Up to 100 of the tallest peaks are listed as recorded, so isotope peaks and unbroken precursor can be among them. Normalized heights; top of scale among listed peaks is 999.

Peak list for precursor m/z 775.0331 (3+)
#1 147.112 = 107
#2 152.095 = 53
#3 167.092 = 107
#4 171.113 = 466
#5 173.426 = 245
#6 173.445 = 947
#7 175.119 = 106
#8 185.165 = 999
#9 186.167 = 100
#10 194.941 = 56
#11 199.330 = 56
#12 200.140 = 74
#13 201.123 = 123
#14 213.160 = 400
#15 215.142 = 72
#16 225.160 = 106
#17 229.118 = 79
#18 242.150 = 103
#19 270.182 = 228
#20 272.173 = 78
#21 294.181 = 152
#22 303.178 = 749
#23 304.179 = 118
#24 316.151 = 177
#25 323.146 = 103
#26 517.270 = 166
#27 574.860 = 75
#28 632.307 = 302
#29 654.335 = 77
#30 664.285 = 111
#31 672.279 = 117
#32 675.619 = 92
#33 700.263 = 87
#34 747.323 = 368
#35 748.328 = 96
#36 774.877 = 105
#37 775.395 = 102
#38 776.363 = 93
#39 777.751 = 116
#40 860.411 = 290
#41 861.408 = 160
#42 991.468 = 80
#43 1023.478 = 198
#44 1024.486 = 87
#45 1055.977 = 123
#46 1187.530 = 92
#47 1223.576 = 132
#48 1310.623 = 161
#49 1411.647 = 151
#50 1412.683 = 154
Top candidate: LVEDGGFGHTSSLYIDDVN[+0.9840]QR
Match confidence: near certain
Could also be: none found
Mods: deamidation on N19; Theoretical neutral mass: 2322.0764 Da; Matched intensity: 54%; Protein's organism: Clostridioides difficile; Precursor neutral mass: 2322.077 Da
Annotated peaks: y2++ = 152.095, y1 = 175.119, a2 = 185.165, a2 isotope = 186.167, internal SL = 201.123, b2 = 213.160, internal VE = 229.118, y2 = 303.178, y2 isotope = 304.179, y4 = 517.270, y5 = 632.307, y6 = 747.323, y6 isotope = 748.328, y7 = 860.411, y7 isotope = 861.408, y8 = 1023.478, y8 isotope = 1024.486, y19++ = 1055.977, b12 = 1187.530, y10 = 1223.576, y11 = 1310.623, y12 = 1411.647

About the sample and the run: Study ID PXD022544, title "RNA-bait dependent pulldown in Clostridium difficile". Species of origin: Clostridioides difficile 630. The protease used was trypsin. Fragment spectra were generated by HCD and measured on Orbitrap Fusion.